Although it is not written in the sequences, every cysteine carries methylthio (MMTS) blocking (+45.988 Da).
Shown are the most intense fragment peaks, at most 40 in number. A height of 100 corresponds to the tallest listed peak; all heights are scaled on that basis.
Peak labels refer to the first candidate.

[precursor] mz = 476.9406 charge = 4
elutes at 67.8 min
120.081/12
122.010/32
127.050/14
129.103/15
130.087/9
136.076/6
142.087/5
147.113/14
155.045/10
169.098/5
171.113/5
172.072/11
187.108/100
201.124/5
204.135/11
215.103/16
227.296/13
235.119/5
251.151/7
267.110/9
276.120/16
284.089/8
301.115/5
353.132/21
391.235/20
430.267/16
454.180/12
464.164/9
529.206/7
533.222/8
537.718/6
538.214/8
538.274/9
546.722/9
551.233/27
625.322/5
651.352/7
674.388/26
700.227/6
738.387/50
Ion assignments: 147.113 = y1+ | 204.135 = y2+ | 353.132 = y3+ | 454.180 = y4+ | 551.233 = y5+ | 276.120 = y5++ | 700.227 = y6+ | 172.072 = b2+ | 301.115 = b3+ | 546.722 = b10++ | 129.103 = y1-H2O+ | 130.087 = y1-NH3+ | 187.108 = y2-NH3+ | 533.222 = y5-H2O+ | 155.045 = b2-NH3+ | 284.089 = b3-NH3+ | 537.718 = b10-H2O++ | 538.214 = b10-NH3++ | 235.119 = int(PH) | 251.151 = int(HI)
Candidates, best first:
* GNECPHIHGTICPTCGK (very strong, 99%)
Molecular formula: C75H121N23O23S6
Precursor error: +0.2 ppm
Intensity explained: 54%
Bonds covered: 9 of 16
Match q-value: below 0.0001
Residues the ladder does not order: G1-N2, C4-T10

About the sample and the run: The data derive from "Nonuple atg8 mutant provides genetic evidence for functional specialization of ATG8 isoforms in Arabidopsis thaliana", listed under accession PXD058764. Organism of origin: Arabidopsis thaliana. Conditions of this sample: strain: Col-0; material: seedlings, 7-day-old; extract: streptavidin pull-down of biotinylated proteins, on-bead trypsin digest. Proteins were digested with trypsin. Peptides were fragmented with HCD and the spectra were recorded on Orbitrap Exploris 480.